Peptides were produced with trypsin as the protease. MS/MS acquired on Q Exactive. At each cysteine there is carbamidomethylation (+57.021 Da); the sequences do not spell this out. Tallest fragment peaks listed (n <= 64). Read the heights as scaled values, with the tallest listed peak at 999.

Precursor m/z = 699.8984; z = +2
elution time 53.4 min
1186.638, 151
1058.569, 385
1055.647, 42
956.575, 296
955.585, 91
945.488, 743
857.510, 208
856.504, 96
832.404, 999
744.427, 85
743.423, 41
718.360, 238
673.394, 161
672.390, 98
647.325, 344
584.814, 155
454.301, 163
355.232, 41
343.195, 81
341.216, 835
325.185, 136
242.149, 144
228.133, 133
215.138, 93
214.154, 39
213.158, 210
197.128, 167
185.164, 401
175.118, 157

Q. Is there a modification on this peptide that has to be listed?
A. No, nothing to report.

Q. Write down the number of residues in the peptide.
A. 13 residues long.

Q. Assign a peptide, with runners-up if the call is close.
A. LVQLINAGMNVAR - secure, 99%

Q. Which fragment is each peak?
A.
y1: 175.118
a2: 185.164
b2: 213.158
int QL-28: 214.154
int VQ: 228.133
int QL: 242.149
b3: 341.216
int QLI: 355.232
b4: 454.301
y6: 647.325
y7: 718.360
y8: 832.404
y9: 945.488
y10: 1058.569
y11: 1186.638
Probably co-isolated: LTQVVIAPVISEK (2+), giving b2 215.138, b3 343.195, y6 672.390, y7 743.423, y8 856.504